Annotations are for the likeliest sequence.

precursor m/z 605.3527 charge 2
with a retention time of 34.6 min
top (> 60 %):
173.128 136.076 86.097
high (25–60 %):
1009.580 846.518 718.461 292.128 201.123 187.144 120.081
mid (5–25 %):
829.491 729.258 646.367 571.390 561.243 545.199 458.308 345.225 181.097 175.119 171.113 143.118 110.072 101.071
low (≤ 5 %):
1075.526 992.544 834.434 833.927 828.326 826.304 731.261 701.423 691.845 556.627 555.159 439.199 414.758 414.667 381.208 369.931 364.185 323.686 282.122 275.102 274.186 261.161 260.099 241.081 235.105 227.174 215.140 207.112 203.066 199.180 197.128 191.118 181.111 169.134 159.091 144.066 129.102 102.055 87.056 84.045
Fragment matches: 175.119 = y1, 274.186 = y2, 345.225 = y3, 458.308 = y4, 571.390 = y5, 718.461 = y6, 846.518 = y7, 1009.580 = y8, 201.123 = b2, 364.185 = b3, 829.491 = y7-NH3, 173.128 = a2, 143.118 = int. AV-CO, 171.113 = int. AV, 199.180 = int. LI-CO, 227.174 = int. LI, 261.161 = int. FL, 292.128 = int. YQ, 439.199 = int. YQF, 84.045 = imm Q-NH3, 86.097 = imm L/I, 101.071 = imm Q, 120.081 = imm F, 136.076 = imm Y
Peptide matches:
1) SIYQFLIAVR 99%
Modifications: none | Theoretical neutral mass: 1208.6917 Da | Precursor error: -0.7 ppm | Intensity explained: 77% | Bond coverage: 8 of 9 | Protein match: Flap endonuclease 1 (FEN1, P39748) | Neutral mass: 1208.691 Da

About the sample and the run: The sample was prepared from Homo sapiens. Conditions of this sample: run type: fraction series; strain: Hep3B; material: cells; health: hepatocellular carcinoma; method: Q Exactive, data-dependent LC-MS/MS; fraction: fraction 21. Fragmentation method: HCD.